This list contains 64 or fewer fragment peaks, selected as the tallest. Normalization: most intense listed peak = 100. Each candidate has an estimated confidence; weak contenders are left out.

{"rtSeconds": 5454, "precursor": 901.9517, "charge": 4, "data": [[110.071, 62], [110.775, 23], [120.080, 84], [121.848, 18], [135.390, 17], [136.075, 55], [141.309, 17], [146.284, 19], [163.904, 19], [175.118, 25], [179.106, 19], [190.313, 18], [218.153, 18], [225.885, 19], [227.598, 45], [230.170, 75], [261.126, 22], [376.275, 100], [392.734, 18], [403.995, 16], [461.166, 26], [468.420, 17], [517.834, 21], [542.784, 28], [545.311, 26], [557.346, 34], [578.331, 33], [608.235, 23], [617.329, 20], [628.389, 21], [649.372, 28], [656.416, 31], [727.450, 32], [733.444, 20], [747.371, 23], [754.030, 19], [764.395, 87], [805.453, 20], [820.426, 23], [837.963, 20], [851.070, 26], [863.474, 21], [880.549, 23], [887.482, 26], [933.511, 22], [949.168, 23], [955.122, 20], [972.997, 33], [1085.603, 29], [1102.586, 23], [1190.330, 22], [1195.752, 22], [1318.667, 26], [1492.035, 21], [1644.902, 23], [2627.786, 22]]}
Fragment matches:
376.275,y1 +K[TMT6plex]
578.331,y3 +SD
649.372,y4 +A
764.395,y5 +D
863.474,y6 +V
557.346,b3 +[TMT6plex]-VLD
656.416,b4 +V
727.450,b5 +A
887.482,b6 +C[Carbamidomethyl]
1102.586,b9 +GTG
747.371,y5-NH3
120.080,F immonium
230.170,cleaved tag
Putative peptide: [TMT6plex]-VLDVAC[Carbamidomethyl]GTGVDSIMLVEEGFSVM[Oxidation]SVDASDK[TMT6plex] 55%; alternatively [TMT6plex]-VLDVAC[Carbamidomethyl]GTGVDSIM[Oxidation]LVEEGFSVMSVDASDK[TMT6plex] 35%
The fragments leave the site open.
Protein match: Glycine N-methyltransferase (Gnmt, Q9QXF8)
Taxon: Mus musculus
Neutral mass: 3603.778 Da

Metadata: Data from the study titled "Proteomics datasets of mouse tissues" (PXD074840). Taxonomy: Mus musculus. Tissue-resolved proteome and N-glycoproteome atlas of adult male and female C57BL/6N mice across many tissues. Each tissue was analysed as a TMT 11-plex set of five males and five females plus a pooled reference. Sample conditions: strain: C57BL/6N; sex: male and female mixed in TMT set. Enzyme: trypsin. Mass spectrometer Orbitrap Exploris 240, fragmentation HCD.